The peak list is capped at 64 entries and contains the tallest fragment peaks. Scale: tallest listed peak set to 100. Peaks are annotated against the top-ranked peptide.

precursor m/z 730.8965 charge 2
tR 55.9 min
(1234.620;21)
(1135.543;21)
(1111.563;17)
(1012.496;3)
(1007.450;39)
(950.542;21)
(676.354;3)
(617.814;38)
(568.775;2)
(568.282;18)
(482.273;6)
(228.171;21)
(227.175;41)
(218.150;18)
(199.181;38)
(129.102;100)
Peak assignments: y1-H2O 129.10, b2 227.18, y9 1007.45, a2 199.18, y11++ 617.81, int. VK 228.17, y11 1234.62, y10 1135.54, y2 218.15, y10++ 568.28, y6 676.35
Best match: IIVKSEDTEVEAK (0.60) / IIVKSEESEVEAK (0.15) / IIVKTEDSEVEAK (0.10)
Measured neutral mass: 1459.778 Da

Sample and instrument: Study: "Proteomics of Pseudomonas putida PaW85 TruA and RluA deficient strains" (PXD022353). Biological source: Pseudomonas putida KT2440. The sample: strain: PaW85 (KT2440 isogenic); material: whole cells; genotype: wild type; medium: M9 glucose + casamino acids; time: mid-log phase. Digestion protease: trypsin. Instrument of acquisition: LTQ Orbitrap XL.